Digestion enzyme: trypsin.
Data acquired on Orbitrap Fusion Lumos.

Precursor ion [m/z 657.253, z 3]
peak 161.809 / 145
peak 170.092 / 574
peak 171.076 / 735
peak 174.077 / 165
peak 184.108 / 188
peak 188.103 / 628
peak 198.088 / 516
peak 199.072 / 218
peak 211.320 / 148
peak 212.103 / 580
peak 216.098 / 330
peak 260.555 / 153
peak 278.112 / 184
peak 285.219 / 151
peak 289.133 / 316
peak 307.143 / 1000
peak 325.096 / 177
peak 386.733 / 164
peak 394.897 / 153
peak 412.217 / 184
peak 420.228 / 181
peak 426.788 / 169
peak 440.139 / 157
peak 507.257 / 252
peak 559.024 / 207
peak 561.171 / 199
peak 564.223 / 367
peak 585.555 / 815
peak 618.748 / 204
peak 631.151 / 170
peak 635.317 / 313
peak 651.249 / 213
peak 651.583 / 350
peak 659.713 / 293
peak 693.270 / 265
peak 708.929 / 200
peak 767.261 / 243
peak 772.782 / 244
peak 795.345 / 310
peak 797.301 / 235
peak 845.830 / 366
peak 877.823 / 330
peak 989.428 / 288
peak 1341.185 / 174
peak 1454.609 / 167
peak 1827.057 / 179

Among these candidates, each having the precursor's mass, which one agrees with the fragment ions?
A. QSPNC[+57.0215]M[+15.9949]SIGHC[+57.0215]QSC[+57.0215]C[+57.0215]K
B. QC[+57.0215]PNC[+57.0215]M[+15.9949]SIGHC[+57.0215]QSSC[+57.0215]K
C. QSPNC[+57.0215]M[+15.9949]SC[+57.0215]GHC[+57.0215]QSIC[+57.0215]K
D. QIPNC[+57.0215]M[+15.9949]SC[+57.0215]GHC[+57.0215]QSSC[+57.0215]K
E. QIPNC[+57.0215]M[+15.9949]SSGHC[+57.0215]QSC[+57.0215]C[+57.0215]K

The answer is QSPNC[+57.0215]M[+15.9949]SC[+57.0215]GHC[+57.0215]QSIC[+57.0215]K, option C.

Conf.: near certain, 99%
Peak assignments: int PN-28 (184.108); a2 (188.103); b2-18 (198.088); b2-17 (199.072); int PN (212.103); b2 (216.098); y2-18 (289.133); y2 (307.143); y3 (420.228); y4 (507.257); y14^3 (585.555); y10^2 (618.748); y5 (635.317); p-18^3 (651.249); p-17^3 (651.583); b11-17^2 (659.713); y6 (795.345); y14-64^2 (845.830); y14^2 (877.823); y8 (989.428)